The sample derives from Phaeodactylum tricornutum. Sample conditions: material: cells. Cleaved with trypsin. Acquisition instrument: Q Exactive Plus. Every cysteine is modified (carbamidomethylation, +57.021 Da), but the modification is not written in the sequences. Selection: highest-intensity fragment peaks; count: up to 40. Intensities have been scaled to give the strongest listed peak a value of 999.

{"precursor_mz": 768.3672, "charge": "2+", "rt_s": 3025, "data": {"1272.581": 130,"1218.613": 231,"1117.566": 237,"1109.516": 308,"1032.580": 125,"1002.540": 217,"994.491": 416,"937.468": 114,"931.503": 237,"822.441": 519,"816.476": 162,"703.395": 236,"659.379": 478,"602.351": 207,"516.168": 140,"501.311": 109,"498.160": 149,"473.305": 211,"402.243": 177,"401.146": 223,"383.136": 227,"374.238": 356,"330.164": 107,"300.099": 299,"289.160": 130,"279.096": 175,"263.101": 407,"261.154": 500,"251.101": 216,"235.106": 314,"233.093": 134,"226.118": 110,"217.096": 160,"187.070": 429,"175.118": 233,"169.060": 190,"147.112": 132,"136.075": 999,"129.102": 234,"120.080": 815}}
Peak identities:
  129.102 y1-H2O
  147.112 y1
  169.060 b2-H2O
  187.070 b2
  261.154 y2
  300.099 b3-H2O
  330.164 DLT internal
  374.238 y3
  401.146 b4-H2O
  473.305 y4
  516.168 b5-H2O
  602.351 y5
  703.395 y6
  816.476 y7
  931.503 y8
  1002.540 y9
  1117.566 y10
  1218.613 y11
Match: EGMTDADLTEVINK
Confidence: 99%
Modified residues: none | Chemical formula: C63H106N16O26S | Calculated monoisotopic mass: 1534.7185 Da | Mass error: +0.9 ppm | Intensity explained: 40% | Backbone bonds with an ion: 12 of 13 | Protein: S-adenosylmethionine synthase (PHATRDRAFT_bd913, B7S466) | Precursor neutral mass: 1534.720 Da | Residues the ladder does not order: E1-G2